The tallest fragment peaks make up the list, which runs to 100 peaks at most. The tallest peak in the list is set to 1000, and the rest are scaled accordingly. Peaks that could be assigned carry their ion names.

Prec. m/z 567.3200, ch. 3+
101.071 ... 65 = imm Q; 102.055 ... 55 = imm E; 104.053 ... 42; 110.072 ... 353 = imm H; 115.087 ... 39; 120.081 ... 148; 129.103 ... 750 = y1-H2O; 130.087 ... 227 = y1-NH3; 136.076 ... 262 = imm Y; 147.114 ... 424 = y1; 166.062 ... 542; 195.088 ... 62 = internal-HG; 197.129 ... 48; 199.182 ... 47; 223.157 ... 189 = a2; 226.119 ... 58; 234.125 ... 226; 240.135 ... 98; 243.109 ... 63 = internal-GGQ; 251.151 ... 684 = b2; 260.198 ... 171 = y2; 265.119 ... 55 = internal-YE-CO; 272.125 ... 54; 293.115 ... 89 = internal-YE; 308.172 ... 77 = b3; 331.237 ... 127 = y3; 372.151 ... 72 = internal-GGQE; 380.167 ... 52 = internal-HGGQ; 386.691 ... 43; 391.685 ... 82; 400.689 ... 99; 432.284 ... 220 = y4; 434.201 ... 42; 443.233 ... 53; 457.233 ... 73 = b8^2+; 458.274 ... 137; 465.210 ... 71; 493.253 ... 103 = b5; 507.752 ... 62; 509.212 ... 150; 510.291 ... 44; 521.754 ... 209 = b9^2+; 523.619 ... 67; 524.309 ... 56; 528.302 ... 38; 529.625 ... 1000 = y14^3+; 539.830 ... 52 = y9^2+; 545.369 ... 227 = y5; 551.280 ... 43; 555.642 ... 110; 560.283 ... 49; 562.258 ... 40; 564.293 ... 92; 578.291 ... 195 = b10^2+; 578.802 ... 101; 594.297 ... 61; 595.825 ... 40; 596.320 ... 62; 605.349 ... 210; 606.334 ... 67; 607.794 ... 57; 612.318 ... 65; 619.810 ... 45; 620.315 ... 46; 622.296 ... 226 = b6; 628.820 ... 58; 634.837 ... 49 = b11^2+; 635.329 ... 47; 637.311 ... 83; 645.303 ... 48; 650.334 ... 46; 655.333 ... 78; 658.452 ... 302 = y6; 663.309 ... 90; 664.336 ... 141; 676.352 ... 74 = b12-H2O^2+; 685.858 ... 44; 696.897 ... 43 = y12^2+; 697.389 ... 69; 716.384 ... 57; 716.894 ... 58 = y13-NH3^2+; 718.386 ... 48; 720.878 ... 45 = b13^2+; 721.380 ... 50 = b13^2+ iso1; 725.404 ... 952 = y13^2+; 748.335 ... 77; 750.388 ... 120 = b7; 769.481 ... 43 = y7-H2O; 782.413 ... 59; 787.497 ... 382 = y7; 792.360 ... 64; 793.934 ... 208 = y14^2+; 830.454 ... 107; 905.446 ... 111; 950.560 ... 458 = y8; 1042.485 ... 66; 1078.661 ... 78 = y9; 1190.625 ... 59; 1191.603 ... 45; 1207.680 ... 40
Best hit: IHGGQEKYEIITALK
Probability correct: 99%
Lower-ranked matches: none in contention
Modifications: none; Theoretical neutral mass: 1698.9305 Da; Precursor error: +4.5 ppm; Protein: Acetylornithine aminotransferase (argD, A0A1M6J1T1); Residues: 122-136; Observed mass: 1698.938 Da; Residues the ladder does not order: G4-Q5

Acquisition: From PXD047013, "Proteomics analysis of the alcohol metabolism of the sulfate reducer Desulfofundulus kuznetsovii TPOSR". The biological source of the sample is Desulfofundulus sp. TPOSR. The sample: strain: TPOSR (DSM 110707); genome: GCF_011393055.1; material: cells; treatment: lactate (20 mM) as electron donor; time: mid-exponential phase. For digestion, trypsin was used. Peptides were fragmented with HCD and the spectra were recorded on Orbitrap Exploris 480.